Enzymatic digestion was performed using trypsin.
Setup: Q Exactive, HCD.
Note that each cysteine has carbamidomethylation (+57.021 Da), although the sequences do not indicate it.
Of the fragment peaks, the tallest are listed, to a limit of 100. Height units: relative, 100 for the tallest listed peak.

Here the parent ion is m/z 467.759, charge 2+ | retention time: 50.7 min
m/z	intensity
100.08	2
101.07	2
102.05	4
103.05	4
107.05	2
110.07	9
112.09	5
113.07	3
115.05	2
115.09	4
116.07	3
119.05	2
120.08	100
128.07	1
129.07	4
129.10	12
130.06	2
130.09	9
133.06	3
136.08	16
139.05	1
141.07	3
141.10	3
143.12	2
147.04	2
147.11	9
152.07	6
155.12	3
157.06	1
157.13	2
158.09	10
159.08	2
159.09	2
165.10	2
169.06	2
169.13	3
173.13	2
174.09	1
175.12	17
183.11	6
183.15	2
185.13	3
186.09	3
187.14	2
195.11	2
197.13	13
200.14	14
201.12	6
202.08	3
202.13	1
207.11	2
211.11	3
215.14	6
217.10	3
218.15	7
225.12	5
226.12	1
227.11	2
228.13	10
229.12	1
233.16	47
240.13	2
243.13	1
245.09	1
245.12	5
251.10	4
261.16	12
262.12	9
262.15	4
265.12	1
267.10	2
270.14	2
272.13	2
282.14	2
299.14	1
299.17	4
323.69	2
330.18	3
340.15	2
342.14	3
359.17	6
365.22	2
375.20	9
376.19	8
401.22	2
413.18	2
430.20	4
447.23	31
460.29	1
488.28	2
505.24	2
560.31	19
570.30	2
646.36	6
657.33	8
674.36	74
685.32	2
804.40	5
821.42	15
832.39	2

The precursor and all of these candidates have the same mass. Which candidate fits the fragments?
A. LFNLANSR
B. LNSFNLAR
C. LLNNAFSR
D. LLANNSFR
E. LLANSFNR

It is A, LFNLANSR. In terms of matched b and y ions, the counts are 10 for A, 3 for B, 3 for C, 2 for D and 3 for E.

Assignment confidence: 99%
Annotation:
  112.09 imm. R-NH3
  120.08 imm. F
  157.13 internal-LA-CO
  158.09 y1-NH3
  174.09 internal-NS-CO
  175.12 y1
  185.13 internal-LA
  186.09 internal-AN
  200.14 internal-NL-CO
  202.08 internal-NS
  228.13 internal-NL
  233.16 a2
  245.12 y2-NH3
  261.16 b2
  262.12 internal-FN
  262.15 y2
  299.17 internal-NLA
  359.17 y3-NH3
  375.20 b3
  376.19 y3
  430.20 y4-NH3
  447.23 y4
  460.29 a4
  488.28 b4
  560.31 y5
  657.33 y6-NH3
  674.36 y6
  804.40 y7-NH3
  821.42 y7